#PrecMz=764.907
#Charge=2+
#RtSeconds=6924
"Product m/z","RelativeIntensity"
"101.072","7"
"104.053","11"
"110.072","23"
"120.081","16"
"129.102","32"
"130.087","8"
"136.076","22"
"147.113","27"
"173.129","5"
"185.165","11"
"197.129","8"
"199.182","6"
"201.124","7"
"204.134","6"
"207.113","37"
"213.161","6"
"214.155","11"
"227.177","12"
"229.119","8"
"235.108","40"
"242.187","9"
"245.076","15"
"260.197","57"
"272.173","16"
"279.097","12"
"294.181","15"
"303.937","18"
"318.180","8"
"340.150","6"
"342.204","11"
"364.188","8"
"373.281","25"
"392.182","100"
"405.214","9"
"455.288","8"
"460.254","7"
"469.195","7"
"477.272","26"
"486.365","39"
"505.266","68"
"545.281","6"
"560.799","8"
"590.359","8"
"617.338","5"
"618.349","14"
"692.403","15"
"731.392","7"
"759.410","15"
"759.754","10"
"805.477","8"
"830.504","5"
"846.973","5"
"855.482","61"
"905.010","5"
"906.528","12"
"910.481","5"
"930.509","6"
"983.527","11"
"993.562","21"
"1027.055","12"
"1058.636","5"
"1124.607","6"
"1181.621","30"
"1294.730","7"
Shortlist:
#1 AYLGMSTLGDLIFK - 0.99
Elemental formula: C71H113N15O20S
Matched intensity: 32%
Backbone bonds with an ion: 9 of 13
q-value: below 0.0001
Protein match: Symplekin (Sympk, Q80X82)
Position in protein: 692-705
Observed mass: 1527.799 Da
Order not shown by the fragments: A1-Y2, G9-I12
Ions assigned: 147.113 is y1 | 294.181 is y2 | 692.403 is y6 | 805.477 is y7 | 906.528 is y8 | 993.562 is y9 | 1124.607 is y10 | 1181.621 is y11 | 1294.730 is y12 | 235.108 is b2 | 405.214 is b4 | 129.102 is y1-H2O | 130.087 is y1-NH3 | 618.349 is y5-NH3 | 207.113 is a2 | 342.204 is internal DLI | 104.053 is imm(M) | 120.081 is imm(F) | 136.076 is imm(Y)

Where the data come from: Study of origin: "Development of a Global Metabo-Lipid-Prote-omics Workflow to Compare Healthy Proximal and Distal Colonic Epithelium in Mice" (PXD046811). In terms of species, the sample is from Mus musculus. Sample conditions: genotype: wild type; health: healthy. Enzyme: trypsin. Setup: Q Exactive HF-X, HCD.